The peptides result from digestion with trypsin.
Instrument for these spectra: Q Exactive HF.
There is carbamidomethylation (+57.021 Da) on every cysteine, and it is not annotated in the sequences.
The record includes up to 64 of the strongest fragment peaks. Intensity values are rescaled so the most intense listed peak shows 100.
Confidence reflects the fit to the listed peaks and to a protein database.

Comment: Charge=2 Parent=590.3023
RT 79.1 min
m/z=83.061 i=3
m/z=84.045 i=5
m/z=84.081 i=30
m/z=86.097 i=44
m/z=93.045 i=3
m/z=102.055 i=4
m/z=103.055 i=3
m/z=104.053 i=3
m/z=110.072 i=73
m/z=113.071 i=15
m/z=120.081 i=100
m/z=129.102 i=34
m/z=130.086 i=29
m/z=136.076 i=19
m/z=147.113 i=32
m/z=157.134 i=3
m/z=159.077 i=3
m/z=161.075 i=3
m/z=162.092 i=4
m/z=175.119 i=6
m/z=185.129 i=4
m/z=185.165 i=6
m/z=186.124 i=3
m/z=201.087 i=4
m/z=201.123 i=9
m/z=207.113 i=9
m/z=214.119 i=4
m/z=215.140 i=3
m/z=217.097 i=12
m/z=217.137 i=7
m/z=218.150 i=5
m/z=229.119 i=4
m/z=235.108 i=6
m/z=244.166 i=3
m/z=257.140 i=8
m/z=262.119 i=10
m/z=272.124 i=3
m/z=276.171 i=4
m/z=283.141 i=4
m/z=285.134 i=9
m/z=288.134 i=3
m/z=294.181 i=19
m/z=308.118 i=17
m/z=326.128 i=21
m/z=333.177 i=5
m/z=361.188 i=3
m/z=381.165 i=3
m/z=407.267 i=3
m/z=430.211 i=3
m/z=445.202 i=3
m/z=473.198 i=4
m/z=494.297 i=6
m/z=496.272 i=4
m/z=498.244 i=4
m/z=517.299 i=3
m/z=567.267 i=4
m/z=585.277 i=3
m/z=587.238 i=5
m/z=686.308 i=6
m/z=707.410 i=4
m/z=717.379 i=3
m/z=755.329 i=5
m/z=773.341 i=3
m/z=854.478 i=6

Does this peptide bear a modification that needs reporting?
No.

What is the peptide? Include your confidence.
#1 GMHFNVSLFK (99%)

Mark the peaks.
84.081 imm(K-NH3); 86.097 imm(L/I); 104.053 imm(M); 110.072 imm(H); 120.081 imm(F); 129.102 y1-H2O; 130.086 y1-NH3; 147.113 y1; 161.075 a2; 186.124 internal NV-CO; 201.123 internal SL; 214.119 internal NV; 257.140 internal HF-CO; 262.119 internal FN; 276.171 y2-H2O; 285.134 internal HF; 294.181 y2; 308.118 b3-H2O; 326.128 b3; 361.188 internal FNV; 407.267 y3; 445.202 a4; 473.198 b4; 494.297 y4; 496.272 y8^2; 498.244 internal HFNV; 587.238 b5; 686.308 b6; 707.410 y6; 755.329 b7-H2O; 773.341 b7; 854.478 y7

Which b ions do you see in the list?
b3, b4, b5, b6 and b7.

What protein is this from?
Glutamine synthetase (glnA, P0A040), residues 245 to 254; it is shared, with other genes numbering 3.

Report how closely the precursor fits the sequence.
Calculated m/z 590.3026 implies an error of -0.5 ppm.

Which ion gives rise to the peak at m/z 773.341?
The peak at m/z 773.341 is the ion b7, which here means the first 7 residues (GMHFNVS), charge 1+.